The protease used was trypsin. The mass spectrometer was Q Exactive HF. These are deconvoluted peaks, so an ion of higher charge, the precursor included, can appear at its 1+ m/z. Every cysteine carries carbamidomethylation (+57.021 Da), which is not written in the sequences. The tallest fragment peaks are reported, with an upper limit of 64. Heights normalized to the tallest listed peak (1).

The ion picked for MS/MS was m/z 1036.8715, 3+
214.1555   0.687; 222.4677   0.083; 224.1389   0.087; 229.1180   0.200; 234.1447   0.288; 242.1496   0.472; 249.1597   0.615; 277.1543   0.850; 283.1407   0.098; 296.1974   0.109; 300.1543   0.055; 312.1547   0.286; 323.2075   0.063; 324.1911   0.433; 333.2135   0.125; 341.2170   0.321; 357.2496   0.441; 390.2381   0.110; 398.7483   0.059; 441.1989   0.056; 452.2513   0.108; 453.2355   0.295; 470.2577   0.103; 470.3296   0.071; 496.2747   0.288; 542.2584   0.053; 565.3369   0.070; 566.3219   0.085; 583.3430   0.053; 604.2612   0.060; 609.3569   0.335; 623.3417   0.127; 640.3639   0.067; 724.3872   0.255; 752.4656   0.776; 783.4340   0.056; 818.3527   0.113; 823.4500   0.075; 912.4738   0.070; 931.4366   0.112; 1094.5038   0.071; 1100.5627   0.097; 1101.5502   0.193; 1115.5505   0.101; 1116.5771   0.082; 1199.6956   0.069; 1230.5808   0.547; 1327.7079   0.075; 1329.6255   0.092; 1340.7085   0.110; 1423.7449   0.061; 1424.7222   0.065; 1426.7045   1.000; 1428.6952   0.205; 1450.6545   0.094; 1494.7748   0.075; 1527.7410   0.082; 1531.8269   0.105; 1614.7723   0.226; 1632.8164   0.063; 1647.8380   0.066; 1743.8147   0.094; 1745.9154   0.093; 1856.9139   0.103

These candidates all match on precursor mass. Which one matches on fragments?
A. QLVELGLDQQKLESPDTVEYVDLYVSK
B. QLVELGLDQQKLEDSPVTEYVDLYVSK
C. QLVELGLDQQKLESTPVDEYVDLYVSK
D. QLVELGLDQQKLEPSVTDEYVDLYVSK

The peptide is QLVELGLDQQKLESTPVDEYVDLYVSK (C).

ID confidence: 0.99
Annotated peaks: 214.1555 = a2+, 224.1389 = b2-H2O+, 229.1180 = internal-VE, 234.1447 = y2+, 242.1496 = b2+, 249.1597 = internal-LY-CO, 277.1543 = internal-LY, 300.1543 = internal-ELG, 312.1547 = internal-PVD, 323.2075 = b3-H2O+, 324.1911 = b3-NH3+, 333.2135 = y3+, 341.2170 = b3+, 441.1989 = internal-PVDE, 452.2513 = b4-H2O+, 453.2355 = b4-NH3+, 470.2577 = b4+, 496.2747 = y4+, 565.3369 = b5-H2O+, 566.3219 = b5-NH3+, 583.3430 = b5+, 604.2612 = internal-PVDEY, 609.3569 = y5+, 623.3417 = b6-NH3+, 640.3639 = b6+, 724.3872 = y6+, 823.4500 = y7+, 1115.5505 = y9+, 1230.5808 = y10+, 1426.7045 = y12+, 1527.7410 = y13+, 1614.7723 = y14+, 1743.8147 = y15+, 1856.9139 = y16+